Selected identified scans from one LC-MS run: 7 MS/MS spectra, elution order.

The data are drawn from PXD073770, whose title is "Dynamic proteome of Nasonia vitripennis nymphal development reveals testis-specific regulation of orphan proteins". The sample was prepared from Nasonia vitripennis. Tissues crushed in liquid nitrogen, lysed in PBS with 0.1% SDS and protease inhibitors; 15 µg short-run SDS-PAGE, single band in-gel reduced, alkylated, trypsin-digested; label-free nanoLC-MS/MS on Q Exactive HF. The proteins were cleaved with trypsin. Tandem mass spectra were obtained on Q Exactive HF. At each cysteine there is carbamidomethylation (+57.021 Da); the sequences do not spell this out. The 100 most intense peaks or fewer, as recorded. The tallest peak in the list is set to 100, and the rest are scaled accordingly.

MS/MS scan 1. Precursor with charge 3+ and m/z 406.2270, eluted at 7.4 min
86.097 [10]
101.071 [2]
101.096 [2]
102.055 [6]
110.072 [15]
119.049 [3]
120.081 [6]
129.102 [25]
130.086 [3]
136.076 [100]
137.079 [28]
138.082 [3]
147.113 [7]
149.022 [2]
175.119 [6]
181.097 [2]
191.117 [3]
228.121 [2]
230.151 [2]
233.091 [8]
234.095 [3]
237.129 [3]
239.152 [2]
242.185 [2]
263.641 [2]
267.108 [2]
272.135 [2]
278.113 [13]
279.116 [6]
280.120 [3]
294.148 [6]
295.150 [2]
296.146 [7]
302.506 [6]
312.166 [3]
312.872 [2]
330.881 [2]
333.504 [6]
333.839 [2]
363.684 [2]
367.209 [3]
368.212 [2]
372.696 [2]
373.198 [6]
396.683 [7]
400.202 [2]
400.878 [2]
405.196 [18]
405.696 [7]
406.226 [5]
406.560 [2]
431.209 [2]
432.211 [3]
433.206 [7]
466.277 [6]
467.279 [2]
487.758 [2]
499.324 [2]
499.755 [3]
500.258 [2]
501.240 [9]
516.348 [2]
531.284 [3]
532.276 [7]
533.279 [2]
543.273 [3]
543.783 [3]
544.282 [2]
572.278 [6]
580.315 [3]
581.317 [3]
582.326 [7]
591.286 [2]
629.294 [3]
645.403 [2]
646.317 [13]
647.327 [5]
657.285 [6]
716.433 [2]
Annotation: 147.11 -> y1+ +K; 516.35 -> y4+ +QLK; 645.40 -> y5+ +E; 716.43 -> y6+ +A; 272.14 -> b2+ +DR; 400.20 -> b3+ +Q; 501.24 -> b4+ +T; 572.28 -> b5+ +A; 129.10 -> y1-H2O+; 130.09 -> y1-NH3+; 499.32 -> y4-NH3+; 544.28 -> a5+; 406.23 -> precursor+++; 86.10 -> imm. L/I; 101.07 -> imm. Q; 102.06 -> imm. E; 406.56 -> precursor+++ iso1
Top candidate: DRQTAEQLKK 0.90

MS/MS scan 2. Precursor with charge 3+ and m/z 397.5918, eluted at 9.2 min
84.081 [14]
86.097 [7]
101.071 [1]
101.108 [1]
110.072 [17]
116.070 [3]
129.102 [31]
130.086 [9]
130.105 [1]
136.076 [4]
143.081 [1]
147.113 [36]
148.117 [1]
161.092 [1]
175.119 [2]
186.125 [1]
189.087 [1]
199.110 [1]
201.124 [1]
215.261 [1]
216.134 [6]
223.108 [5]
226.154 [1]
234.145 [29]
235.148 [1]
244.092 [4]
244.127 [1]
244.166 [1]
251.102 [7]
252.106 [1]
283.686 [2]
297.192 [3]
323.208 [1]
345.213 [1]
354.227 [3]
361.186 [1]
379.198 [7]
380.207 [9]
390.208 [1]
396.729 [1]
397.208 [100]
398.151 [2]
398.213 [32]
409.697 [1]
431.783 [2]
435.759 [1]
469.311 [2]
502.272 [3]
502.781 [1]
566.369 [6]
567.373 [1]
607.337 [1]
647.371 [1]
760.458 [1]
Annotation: 147.11 -> y1+ +K; 244.17 -> y2+ +P; 469.31 -> y4+ +PK; 566.37 -> y5+ +P; 283.69 -> y5++; 431.78 -> y8++ +PAK; 216.13 -> b2+ +KS; 129.10 -> y1-H2O+; 130.09 -> y1-NH3+; 226.15 -> y2-H2O+; 199.11 -> b2-NH3+; 101.11 -> a1+; 297.19 -> int(PAK); 323.21 -> int(KPP); 84.08 -> imm. K-NH3; 86.10 -> imm. L/I; 130.11 -> y1-H2O+ iso1; 148.12 -> y1+ iso1; 567.37 -> y5+ iso1
Top candidate: KSLPAKPPKPK 0.99

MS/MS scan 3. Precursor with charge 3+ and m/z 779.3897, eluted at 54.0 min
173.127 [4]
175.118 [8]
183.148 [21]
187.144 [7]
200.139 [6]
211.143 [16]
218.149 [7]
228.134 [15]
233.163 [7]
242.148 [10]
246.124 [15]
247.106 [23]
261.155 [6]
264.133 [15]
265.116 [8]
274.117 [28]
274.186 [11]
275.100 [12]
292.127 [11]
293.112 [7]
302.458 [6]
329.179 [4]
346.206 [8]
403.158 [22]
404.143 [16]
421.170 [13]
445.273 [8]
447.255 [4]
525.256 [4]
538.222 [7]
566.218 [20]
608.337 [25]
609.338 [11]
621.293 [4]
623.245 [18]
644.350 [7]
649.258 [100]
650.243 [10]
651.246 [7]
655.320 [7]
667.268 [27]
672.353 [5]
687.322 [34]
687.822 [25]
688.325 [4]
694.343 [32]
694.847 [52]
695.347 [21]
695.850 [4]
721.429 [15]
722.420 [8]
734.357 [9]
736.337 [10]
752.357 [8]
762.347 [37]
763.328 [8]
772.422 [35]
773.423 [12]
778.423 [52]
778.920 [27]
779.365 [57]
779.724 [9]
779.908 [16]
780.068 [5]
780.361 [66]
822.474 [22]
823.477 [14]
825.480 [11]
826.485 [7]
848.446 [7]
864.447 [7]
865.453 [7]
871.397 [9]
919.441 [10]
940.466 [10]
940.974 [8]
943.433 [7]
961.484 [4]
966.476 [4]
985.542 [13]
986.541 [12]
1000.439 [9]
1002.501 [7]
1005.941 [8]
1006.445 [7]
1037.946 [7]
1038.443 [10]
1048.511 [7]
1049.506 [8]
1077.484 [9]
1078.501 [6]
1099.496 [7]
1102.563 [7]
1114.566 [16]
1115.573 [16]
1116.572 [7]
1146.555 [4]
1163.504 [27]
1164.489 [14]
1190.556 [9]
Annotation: 261.16 -> y2+ +NK; 447.26 -> y4+ +SV; 772.42 -> y7+ +PLD; 919.44 -> y8+ +M[+15.9949]; 1146.56 -> y10+ +VQ; 940.47 -> y17++; 228.13 -> b2+ +LN; 1077.48 -> b10+; 1190.56 -> b11+ +I; 329.18 -> y6-H2O++; 200.14 -> a2+; 773.42 -> y7+ iso1; 940.97 -> y17++ iso1
Top candidate: LNNDPDTHGIIVQM[+15.9949]PLDSVNK 0.90

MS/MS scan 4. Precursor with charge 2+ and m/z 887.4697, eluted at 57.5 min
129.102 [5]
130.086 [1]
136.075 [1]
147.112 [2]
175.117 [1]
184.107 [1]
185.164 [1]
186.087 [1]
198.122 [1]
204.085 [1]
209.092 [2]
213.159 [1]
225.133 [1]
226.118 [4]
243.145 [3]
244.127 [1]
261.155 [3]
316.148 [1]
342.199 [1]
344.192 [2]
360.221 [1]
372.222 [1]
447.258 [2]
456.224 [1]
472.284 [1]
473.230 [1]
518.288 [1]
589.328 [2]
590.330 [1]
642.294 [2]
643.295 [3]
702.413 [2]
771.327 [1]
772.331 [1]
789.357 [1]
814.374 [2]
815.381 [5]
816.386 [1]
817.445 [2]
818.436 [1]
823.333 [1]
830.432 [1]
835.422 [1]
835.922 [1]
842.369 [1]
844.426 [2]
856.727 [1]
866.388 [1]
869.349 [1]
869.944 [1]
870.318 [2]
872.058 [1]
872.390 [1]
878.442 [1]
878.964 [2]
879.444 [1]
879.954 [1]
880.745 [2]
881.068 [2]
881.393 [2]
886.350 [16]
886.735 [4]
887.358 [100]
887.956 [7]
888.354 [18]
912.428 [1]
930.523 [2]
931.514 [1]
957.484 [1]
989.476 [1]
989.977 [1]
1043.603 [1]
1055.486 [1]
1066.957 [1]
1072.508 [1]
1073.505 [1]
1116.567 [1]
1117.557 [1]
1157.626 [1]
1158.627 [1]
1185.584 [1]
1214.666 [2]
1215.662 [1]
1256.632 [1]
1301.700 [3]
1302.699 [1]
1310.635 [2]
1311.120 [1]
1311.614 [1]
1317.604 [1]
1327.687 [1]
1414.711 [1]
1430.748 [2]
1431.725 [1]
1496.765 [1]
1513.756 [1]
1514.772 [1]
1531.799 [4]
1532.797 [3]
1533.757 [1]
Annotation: 147.11 -> y1+ +K; 261.16 -> y2+ +N; 360.22 -> y3+ +V; 447.26 -> y4+ +S; 518.29 -> y5+ +A; 589.33 -> y6+ +A; 702.41 -> y7+ +I; 817.45 -> y8+ +D; 930.52 -> y9+ +L; 1043.60 -> y10+ +L; 1157.63 -> y11+ +N; 1214.67 -> y12+ +G; 1301.70 -> y13+ +S; 1430.75 -> y14+ +E; 1531.80 -> y15+ +T; 830.43 -> y16++ +K; 243.15 -> b2+ +NK; 344.19 -> b3+ +T; 473.23 -> b4+ +E; 844.43 -> b8+; 957.48 -> b9+ +L; 1072.51 -> b10+ +D; 1185.58 -> b11+ +I; 1256.63 -> b12+ +A; 1327.69 -> b13+ +A; 1414.71 -> b14+ +S; 1513.76 -> b15+ +V; 129.10 -> y1-H2O+; 130.09 -> y1-NH3+; 244.13 -> y2-NH3+; 225.13 -> b2-H2O+; 226.12 -> b2-NH3+; 1055.49 -> b10-NH3+; 1310.64 -> b13-NH3+; 1496.77 -> b15-NH3+; 878.96 -> precursor-NH3++; 342.20 -> int(LLD); 590.33 -> y6+ iso1; 1073.51 -> b10+ iso1; 1158.63 -> y11+ iso1; 1215.66 -> y12+ iso1; 1302.70 -> y13+ iso1; 1514.77 -> b15+ iso1; 1532.80 -> y15+ iso1
Top candidate: NKTESGNLLDIAASVNK 0.99

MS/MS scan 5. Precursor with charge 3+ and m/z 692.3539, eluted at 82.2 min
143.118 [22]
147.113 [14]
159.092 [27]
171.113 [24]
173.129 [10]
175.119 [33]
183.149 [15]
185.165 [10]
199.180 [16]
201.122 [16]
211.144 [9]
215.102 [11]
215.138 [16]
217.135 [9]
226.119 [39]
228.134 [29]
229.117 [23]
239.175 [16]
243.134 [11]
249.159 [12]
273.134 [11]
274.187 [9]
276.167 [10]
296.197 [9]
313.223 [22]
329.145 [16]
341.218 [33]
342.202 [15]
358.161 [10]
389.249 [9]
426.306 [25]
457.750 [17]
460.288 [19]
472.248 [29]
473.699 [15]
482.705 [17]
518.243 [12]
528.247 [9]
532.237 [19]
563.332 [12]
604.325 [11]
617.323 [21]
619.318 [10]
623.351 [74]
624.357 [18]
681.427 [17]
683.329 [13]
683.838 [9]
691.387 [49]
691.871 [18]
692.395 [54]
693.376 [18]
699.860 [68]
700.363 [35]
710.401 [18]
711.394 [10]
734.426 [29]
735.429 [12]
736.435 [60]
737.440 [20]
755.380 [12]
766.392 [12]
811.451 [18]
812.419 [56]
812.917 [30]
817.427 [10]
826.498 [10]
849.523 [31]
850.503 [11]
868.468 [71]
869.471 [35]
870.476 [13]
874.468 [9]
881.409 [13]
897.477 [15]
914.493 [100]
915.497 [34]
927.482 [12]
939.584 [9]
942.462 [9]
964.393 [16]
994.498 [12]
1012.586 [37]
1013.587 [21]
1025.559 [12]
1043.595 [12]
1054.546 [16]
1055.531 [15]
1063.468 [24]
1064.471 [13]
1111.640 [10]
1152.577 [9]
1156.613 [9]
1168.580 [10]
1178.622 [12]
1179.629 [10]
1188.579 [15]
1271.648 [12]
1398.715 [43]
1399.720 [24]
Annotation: 175.12 -> y1+ +R; 276.17 -> y2+ +T; 389.25 -> y3+ +L; 460.29 -> y4+ +A; 623.35 -> y5+ +Y; 736.44 -> y6+ +L; 849.52 -> y7+ +L; 1012.59 -> y8+ +Y; 1111.64 -> y9+ +V; 964.39 -> b9+; 482.71 -> b9++; 1063.47 -> b10+ +V; 532.24 -> b10++; 473.70 -> b9-H2O++; 942.46 -> b17-NH3++; 624.36 -> y5+ iso1; 737.44 -> y6+ iso1; 1013.59 -> y8+ iso1; 1064.47 -> b10+ iso1
Top candidate: M[+15.9949]TEDKGNTAVYLLYALTR 0.99
Probable second peptide in the scan: LGLGLPQPIGHIDFFPNGGK, charge 3, m/z 693.05; its peaks: 147.11 -> y1+; 171.11 -> b2+; 341.22 -> b4+; 472.25 -> y5+; 619.32 -> y6+; 766.39 -> y7+; 881.41 -> y8+; 994.50 -> y9+; 1188.58 -> y11+; 1398.72 -> y13+

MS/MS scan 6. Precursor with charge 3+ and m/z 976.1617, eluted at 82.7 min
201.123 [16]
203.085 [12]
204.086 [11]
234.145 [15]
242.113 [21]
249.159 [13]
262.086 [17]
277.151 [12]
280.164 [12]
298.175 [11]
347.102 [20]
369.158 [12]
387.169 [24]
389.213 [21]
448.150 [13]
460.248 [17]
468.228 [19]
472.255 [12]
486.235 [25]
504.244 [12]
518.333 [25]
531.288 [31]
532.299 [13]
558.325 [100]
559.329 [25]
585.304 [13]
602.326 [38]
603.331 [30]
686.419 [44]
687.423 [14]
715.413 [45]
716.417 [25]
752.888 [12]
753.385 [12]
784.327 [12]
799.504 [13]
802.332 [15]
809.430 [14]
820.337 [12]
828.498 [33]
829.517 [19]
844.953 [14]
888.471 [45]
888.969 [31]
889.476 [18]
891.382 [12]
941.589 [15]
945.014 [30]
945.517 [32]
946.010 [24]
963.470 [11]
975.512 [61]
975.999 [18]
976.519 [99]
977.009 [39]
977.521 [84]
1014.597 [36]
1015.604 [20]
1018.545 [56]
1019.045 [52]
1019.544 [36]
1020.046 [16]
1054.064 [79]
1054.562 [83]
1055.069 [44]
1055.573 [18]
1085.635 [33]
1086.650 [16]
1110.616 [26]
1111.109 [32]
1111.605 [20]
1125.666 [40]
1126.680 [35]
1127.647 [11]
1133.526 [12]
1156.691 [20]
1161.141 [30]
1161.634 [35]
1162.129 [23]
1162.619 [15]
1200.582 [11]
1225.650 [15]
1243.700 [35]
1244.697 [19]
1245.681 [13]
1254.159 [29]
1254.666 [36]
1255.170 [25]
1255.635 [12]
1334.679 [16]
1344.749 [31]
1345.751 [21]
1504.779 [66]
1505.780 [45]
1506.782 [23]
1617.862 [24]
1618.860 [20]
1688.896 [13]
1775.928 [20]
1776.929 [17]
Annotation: 234.15 -> y2+ +SK; 558.33 -> y5+ +PNI; 686.42 -> y6+ +K; 799.50 -> y7+ +I; 1014.60 -> y9+ +SQ; 1085.64 -> y10+ +A; 1243.70 -> y12+ +SA; 1344.75 -> y13+ +T; 1504.78 -> y14+ +C; 752.89 -> y14++; 1617.86 -> y15+ +I; 809.43 -> y15++; 1688.90 -> y16+ +A; 844.95 -> y16++; 1775.93 -> y17+ +S; 888.47 -> y17++; 945.01 -> y18++ +L; 1018.55 -> y19++ +F; 1054.06 -> y20++ +A; 1110.62 -> y21++ +L; 1161.14 -> y22++ +T; 1225.65 -> y23++ +E; 1254.16 -> y24++ +G; 820.34 -> b8+; 891.38 -> b9+ +A; 242.11 -> b3-H2O+; 802.33 -> b8-H2O+; 1133.53 -> b11-H2O+; 201.12 -> int(LS); 262.09 -> int(TC); 347.10 -> int(CGE); 448.15 -> int(TCGE); 559.33 -> y5+ iso1; 687.42 -> y6+ iso1; 753.39 -> y14++ iso1; 888.97 -> y17++ iso1; 889.48 -> y17++ iso2; 945.52 -> y18++ iso1; 946.01 -> y18++ iso2; 1015.60 -> y9+ iso1; 1019.05 -> y19++ iso1; 1019.54 -> y19++ iso2; 1020.05 -> y19++ iso3; 1054.56 -> y20++ iso1; 1055.07 -> y20++ iso2; 1055.57 -> y20++ iso3; 1111.11 -> y21++ iso1; 1111.61 -> y21++ iso2; 1161.63 -> y22++ iso1; 1162.13 -> y22++ iso2; 1244.70 -> y12+ iso1; 1254.67 -> y24++ iso1; 1255.17 -> y24++ iso2; 1345.75 -> y13+ iso1; 1505.78 -> y14+ iso1; 1506.78 -> y14+ iso2; 1618.86 -> y15+ iso1; 1776.93 -> y17+ iso1
Top candidate: ASTCGETLAFLSAICTSAASQIKPNISK 0.99

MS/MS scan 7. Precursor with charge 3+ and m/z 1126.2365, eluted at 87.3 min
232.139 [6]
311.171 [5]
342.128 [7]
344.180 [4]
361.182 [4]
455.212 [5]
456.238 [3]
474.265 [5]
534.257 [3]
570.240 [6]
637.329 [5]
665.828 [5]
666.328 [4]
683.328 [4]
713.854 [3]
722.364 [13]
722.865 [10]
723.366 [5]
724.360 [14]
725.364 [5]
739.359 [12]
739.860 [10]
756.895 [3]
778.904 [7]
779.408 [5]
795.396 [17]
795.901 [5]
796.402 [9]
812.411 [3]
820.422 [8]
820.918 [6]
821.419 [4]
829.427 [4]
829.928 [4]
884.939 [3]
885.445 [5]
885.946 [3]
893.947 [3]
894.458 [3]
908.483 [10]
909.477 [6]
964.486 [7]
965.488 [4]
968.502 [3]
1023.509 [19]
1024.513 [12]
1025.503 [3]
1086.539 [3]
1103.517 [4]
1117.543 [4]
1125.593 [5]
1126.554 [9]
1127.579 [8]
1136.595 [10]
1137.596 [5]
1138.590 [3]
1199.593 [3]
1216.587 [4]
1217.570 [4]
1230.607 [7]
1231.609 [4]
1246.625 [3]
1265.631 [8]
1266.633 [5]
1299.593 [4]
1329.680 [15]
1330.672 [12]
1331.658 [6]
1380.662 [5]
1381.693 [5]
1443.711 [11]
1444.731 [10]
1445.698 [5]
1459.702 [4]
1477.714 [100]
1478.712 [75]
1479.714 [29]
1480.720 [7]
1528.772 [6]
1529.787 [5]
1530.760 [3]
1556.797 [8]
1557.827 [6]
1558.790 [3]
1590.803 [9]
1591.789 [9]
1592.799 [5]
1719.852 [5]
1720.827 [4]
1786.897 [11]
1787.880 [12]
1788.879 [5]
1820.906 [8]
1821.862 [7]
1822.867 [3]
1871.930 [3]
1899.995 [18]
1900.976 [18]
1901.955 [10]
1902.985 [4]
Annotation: 232.14 -> y2+ +GR; 361.18 -> y3+ +E; 474.27 -> y4+ +I; 637.33 -> y5+ +Y; 724.36 -> y6+ +S; 795.40 -> y7+ +A; 908.48 -> y8+ +L; 1023.51 -> y9+ +D; 1136.60 -> y10+ +I; 1265.63 -> y11+ +E; 1380.66 -> y12+ +D; 1477.71 -> y13+ +P; 739.36 -> y13++; 1590.80 -> y14+ +L; 1719.85 -> y15+ +E; 1820.91 -> y16+ +T; 456.24 -> b4+; 812.41 -> b7+ +VQE; 968.50 -> b8+ +R; 1230.61 -> b10+ +FD; 1329.68 -> b11+ +V; 1443.71 -> b12+ +N; 722.36 -> b12++; 1556.80 -> b13+ +I; 778.90 -> b13++; 829.43 -> b14++ +T; 1786.90 -> b15+ +E; 893.95 -> b15++; 1900.00 -> b16+ +L; 1459.70 -> y13-H2O+; 713.85 -> b12-NH3++; 820.42 -> b14-H2O++; 884.94 -> b15-H2O++; 885.45 -> b15-NH3++; 342.13 -> int(PDE); 344.18 -> int(ITE); 455.21 -> int(ELPD); 570.24 -> int(PDEID); 722.87 -> b12++ iso1; 723.37 -> b12++ iso2; 725.36 -> y6+ iso1; 739.86 -> y13++ iso1; 779.41 -> b13++ iso1; 796.40 -> y7+ iso1; 820.92 -> b14-H2O++ iso1; 821.42 -> b14-H2O++ iso2; 829.93 -> b14++ iso1; 885.95 -> b15-NH3++ iso1; 1024.51 -> y9+ iso1; 1137.60 -> y10+ iso1; 1138.59 -> y10+ iso2; 1231.61 -> b10+ iso1; 1266.63 -> y11+ iso1; 1330.67 -> b11+ iso1; 1478.71 -> y13+ iso1; 1479.71 -> y13+ iso2; 1480.72 -> y13+ iso3
Top candidate: ILNDVQERFDVNITELPDEIDLASYIEGR 0.99